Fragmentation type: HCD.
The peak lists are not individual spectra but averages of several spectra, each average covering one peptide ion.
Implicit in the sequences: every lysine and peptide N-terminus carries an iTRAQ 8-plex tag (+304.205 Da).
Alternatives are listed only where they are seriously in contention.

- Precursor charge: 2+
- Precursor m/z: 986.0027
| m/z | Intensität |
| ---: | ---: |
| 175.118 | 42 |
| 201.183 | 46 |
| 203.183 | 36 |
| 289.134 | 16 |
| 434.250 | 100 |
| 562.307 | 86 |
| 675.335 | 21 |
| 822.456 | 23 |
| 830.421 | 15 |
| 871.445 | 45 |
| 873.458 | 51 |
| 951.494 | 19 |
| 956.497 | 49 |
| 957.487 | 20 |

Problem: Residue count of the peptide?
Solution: 15 amino acid residues.

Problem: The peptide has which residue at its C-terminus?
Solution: Arginine, i.e. R.

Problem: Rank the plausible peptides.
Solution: EQIFEM(+15.99)PTGGAAIMR - near certain, 99%

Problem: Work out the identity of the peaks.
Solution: 175.12: y1; 289.13: y2-NH3; 434.25: b1; 562.31: b2; 675.34: y7; 822.46: b4; 873.46: y9; 951.49: b5; 956.50: y10-CH4SO; 957.49: y10-CH4SO M+1

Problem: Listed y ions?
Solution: y1, y7 and y9.

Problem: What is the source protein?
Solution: Photosystem I reaction center subunit II-1, chloroplastic (psaD1, Q9S7H1), residues 107 to 121 (other genes whose proteins hold it: 1).

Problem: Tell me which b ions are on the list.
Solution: b1, b2, b4 and b5.